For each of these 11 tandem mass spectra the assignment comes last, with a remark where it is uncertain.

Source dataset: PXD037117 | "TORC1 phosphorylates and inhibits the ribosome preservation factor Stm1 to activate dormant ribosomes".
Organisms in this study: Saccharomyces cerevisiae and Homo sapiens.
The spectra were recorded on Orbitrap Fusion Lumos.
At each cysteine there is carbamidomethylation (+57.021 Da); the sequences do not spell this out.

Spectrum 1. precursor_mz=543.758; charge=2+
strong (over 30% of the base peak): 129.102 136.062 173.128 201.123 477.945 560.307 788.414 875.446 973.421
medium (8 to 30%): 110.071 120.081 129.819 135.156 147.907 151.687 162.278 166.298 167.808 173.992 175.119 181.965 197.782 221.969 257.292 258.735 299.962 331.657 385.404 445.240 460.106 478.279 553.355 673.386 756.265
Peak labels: no assignments
Peptide matches: unassigned

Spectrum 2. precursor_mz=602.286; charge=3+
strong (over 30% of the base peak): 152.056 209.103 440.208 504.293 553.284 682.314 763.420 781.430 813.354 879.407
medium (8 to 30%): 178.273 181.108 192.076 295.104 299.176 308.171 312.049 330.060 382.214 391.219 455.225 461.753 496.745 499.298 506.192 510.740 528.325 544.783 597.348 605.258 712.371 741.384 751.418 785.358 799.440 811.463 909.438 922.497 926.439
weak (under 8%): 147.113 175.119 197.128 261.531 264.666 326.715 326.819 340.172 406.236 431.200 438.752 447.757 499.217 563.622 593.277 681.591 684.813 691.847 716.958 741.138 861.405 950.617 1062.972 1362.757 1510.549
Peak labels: 147.113 (y1) | 181.108 (a2) | 209.103 (b2) | 264.666 (y4²⁺) | 299.176 (y5-H3PO4²⁺) | 308.171 (b3) | 382.214 (int(PQR)) | 391.219 (y7-H3PO4²⁺) | 431.200 (y7-H2O²⁺) | 440.208 (y7²⁺) | 447.757 (y8-H3PO4²⁺) | 496.745 (y8²⁺) | 528.325 (y4) | 597.348 (y5-H3PO4) | 682.314 (b7) | 781.430 (y7-H3PO4) | 785.358 (a8) | 813.354 (b8) | 861.405 (y7-H2O) | 879.407 (y7) | 926.439 (b9)
Peptide matches:
#1 AHVSSAEMIPSS(ph)PQRK | 99%
Monoisotopic mass: 1803.8339 Da
Cleavages seen: 7 of 15

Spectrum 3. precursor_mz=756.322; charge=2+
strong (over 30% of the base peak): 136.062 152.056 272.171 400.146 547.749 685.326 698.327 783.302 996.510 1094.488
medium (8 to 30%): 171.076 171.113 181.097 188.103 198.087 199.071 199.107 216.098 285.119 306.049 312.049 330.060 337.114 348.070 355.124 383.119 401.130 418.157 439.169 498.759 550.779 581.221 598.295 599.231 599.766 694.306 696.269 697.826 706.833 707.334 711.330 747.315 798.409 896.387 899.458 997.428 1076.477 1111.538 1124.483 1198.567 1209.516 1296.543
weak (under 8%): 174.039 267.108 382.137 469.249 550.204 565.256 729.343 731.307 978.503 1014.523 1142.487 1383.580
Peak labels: 171.113 (int(PT-CO)) | 181.097 (int(PT-H2O)) | 188.103 (a2) | 198.087 (b2-H2O) | 199.071 (b2-NH3) | 199.107 (int(PT)) | 216.098 (b2) | 272.171 (y2) | 285.119 (b3-H2O) | 400.146 (b4-H2O) | 401.130 (b4-NH3) | 418.157 (b4) | 439.169 (y3) | 469.249 (y4-H3PO4) | 498.759 (y9-H3PO4²⁺) | 547.749 (y9²⁺) | 550.204 (y4-NH3) | 598.295 (y5-H3PO4) | 599.231 (b6-NH3) | 685.326 (y6-H3PO4) | 696.269 (y5) | 707.334 (parent-H3PO4²⁺) | 711.330 (b7-H2O) | 729.343 (b7) | 747.315 (parent-H2O²⁺) | 783.302 (y6) | 798.409 (y7-H3PO4) | 896.387 (y7) | 899.458 (y8-H3PO4) | 996.510 (y9-H3PO4) | 997.428 (y8) | 1076.477 (y9-H2O) | 1094.488 (y9) | 1111.538 (y10-H3PO4) | 1142.487 (b11-H3PO4) | 1198.567 (y11-H3PO4) | 1209.516 (y10) | 1296.543 (y11) | 1383.580 (y12)
Peptide matches:
#1 QSSDPTISEQS(ph)PR | 99%
Monoisotopic mass: 1510.6301 Da
Cleavages seen: 10 of 12

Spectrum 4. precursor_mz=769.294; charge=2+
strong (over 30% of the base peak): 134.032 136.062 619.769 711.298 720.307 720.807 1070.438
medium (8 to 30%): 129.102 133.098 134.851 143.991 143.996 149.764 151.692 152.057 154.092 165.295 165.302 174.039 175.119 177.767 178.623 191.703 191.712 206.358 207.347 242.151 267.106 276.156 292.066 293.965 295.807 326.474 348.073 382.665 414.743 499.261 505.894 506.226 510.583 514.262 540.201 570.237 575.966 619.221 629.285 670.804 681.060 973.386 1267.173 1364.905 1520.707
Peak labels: no assignments
Peptide matches: not identified

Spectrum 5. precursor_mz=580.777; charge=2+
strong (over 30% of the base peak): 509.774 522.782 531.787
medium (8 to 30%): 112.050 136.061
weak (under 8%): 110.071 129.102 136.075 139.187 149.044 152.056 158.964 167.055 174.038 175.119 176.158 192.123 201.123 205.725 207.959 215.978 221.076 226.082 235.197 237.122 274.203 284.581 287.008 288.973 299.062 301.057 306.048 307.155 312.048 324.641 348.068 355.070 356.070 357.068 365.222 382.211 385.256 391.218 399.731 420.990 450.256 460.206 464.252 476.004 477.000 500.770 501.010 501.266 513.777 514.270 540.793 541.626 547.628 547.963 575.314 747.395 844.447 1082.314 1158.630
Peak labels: no assignments
Peptide matches: none found

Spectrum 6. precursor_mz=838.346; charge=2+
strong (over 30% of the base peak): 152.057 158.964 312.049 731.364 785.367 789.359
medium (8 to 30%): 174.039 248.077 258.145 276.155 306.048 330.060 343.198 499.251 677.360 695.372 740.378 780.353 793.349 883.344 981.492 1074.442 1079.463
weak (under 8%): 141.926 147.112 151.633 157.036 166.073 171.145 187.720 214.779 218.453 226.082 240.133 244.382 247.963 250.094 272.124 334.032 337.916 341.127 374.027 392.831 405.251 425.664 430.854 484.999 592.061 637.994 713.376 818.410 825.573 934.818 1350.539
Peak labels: 147.112 (y1) | 258.145 (y2-H2O) | 276.155 (y2) | 343.198 (b3) | 499.251 (b5-H3PO4) | 695.372 (b7-H3PO4) | 785.367 (y7-H3PO4) | 789.359 (parent-H3PO4²⁺) | 793.349 (b7) | 883.344 (y7) | 981.492 (y9-H3PO4) | 1074.442 (b10-H3PO4) | 1079.463 (y9) | 1350.539 (y12-H3PO4)
Peptide matches:
#1 VKDSS(ph)PVPS(ph)DLDEK | 70%
#2 VKDS(ph)SPVPS(ph)DLDEK | 25%
Localization is not certain.

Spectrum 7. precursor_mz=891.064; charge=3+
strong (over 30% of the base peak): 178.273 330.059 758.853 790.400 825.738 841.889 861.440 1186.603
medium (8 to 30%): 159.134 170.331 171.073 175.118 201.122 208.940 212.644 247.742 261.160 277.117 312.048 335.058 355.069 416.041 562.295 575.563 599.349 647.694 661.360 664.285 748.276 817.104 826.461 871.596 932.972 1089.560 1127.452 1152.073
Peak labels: no assignments
Peptide matches: none found

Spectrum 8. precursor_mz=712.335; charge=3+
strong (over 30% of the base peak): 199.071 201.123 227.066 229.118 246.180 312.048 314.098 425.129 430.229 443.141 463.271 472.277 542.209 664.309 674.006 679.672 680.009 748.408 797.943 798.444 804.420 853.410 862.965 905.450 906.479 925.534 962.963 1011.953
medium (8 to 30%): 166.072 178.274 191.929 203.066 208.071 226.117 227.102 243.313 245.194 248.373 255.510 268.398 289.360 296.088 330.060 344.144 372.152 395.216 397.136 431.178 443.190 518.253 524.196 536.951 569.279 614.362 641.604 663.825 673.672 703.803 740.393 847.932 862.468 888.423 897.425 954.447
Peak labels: no assignments
Peptide matches: not identified

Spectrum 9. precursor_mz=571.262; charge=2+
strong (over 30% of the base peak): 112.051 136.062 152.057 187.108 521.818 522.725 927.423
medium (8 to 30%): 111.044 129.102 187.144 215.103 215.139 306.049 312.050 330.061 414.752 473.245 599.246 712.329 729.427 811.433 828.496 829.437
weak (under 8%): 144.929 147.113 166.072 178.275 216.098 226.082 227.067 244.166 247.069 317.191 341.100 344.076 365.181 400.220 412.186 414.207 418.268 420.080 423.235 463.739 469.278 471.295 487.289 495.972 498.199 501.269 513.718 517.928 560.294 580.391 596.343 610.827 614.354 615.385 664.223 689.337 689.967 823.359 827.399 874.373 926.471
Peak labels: 129.102 (y1-H2O) | 147.113 (y1) | 187.108 (a2) | 215.103 (b2) | 244.166 (y2) | 400.220 (y4-H3PO4) | 412.186 (b4-H2O) | 498.199 (y4) | 501.269 (y5-H3PO4) | 599.246 (y5) | 614.354 (y6-H3PO4) | 712.329 (y6) | 823.359 (y7-NH3) | 829.437 (y8-H3PO4) | 927.423 (y8)
Peptide matches:
#1 DVSQITSS(ph)PK | 60%
#2 DVSQITS(ph)SPK | 35%
Localization is not certain.

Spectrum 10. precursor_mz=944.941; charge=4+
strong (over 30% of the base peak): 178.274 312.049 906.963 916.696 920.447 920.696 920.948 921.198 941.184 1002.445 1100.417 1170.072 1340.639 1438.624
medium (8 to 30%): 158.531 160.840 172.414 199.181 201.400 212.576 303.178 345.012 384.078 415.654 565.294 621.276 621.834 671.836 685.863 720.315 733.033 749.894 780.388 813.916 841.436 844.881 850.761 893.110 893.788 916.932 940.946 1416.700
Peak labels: no assignments
Peptide matches: no peptide assigned

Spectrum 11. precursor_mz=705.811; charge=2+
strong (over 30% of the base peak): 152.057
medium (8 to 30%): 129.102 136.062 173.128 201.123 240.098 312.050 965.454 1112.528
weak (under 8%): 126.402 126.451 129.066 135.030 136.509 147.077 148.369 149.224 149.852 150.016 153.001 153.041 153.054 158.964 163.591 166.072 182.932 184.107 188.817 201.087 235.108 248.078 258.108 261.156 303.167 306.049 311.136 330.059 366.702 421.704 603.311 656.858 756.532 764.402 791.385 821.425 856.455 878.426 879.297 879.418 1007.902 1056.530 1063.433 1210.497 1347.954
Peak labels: no assignments
Peptide matches: no peptide assigned